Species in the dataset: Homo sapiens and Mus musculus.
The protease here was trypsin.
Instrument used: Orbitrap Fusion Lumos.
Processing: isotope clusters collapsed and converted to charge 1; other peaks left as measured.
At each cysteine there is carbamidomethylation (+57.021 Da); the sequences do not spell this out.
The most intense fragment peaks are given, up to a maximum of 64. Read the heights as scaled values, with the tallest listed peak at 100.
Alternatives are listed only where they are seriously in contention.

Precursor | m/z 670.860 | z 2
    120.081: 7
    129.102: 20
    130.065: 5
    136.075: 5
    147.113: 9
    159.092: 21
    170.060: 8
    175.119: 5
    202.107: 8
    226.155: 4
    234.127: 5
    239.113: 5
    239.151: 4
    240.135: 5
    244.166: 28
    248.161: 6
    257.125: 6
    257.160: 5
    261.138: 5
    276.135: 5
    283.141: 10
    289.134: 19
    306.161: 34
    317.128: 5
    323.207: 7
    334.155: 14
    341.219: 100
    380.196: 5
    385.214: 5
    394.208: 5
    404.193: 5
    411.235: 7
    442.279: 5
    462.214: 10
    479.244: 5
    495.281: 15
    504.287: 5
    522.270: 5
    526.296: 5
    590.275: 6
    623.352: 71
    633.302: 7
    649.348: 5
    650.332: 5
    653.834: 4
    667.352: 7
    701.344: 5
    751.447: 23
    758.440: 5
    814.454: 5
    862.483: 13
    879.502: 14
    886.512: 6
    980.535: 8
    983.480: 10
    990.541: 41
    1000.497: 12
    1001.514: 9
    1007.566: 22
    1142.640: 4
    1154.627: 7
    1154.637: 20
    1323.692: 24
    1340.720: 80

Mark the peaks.
mz,ion
147.11,y(1)
244.17,y(2)
341.22,y(3)
526.30,y(5)
623.35,y(6)
751.45,y(7)
879.50,y(8)
1007.57,y(9)
504.29,y(9)²⁺
1154.63,y(10)
334.16,b(2)
462.21,b(3)
590.28,b(4)
1000.50,b(8)
129.10,y(1)-H2O
226.16,y(2)-H2O
323.21,y(3)-H2O
862.48,y(8)-NH3
990.54,y(9)-NH3
701.34,b(5)-NH3
983.48,b(8)-NH3
306.16,a(2)
1340.72,parent
257.13,int(QQ)
257.16,int(QK)
276.14,int(FQ)
283.14,int(PGQ)
404.19,int(FQQ)
411.24,int(QKPG)
120.08,imm(F)
159.09,imm(W)

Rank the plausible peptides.
WFQQKPGQPPK
Est. probability: 0.99
Also possible: none close